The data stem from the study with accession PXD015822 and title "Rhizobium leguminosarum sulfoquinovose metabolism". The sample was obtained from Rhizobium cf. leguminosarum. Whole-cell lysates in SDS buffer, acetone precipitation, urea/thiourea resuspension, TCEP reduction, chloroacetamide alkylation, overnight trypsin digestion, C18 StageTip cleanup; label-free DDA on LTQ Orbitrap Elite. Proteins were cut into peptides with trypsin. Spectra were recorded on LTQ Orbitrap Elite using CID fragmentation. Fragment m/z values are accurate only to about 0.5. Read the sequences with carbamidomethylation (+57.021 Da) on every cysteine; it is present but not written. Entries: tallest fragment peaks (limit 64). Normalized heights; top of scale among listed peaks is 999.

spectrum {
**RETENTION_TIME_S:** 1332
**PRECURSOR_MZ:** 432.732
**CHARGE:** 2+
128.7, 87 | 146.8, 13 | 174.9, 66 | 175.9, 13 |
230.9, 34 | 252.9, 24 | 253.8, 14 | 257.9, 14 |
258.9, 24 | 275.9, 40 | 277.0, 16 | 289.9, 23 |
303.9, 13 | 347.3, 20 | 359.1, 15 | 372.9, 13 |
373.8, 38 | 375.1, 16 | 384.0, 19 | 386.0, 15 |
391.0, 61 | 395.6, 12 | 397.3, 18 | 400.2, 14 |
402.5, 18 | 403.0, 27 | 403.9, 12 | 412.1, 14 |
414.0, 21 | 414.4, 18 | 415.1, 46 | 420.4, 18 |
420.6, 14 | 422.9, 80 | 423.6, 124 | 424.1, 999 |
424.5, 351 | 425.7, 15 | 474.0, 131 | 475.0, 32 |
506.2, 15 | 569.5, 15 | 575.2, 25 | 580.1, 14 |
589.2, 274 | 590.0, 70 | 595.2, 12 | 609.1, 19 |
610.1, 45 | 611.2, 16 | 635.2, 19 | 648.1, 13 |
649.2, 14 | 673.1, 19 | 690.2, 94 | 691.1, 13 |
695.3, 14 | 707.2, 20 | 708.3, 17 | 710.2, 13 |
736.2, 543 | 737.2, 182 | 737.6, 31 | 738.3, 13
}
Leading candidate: KFDAIDR (secure, 99%)
Mods: none
Elemental formula: C38H61N11O12
Theoretical neutral mass: 863.4501 Da
Residues the ladder does not order: none
Annotation:
736.2,y(6)
424.5,parent-NH3++
589.2,y(5)
737.2,y(6) 13C
474.0,y(4)
423.6,parent-H2O++
690.2,b(6)
590.0,y(5) 13C
174.9,y(1)
391.0,b(3)
275.9,b(2)
475.0,y(4) 13C
403.0,y(3)
575.2,b(5)
258.9,b(2)-NH3
289.9,y(2)
691.1,b(6) 13C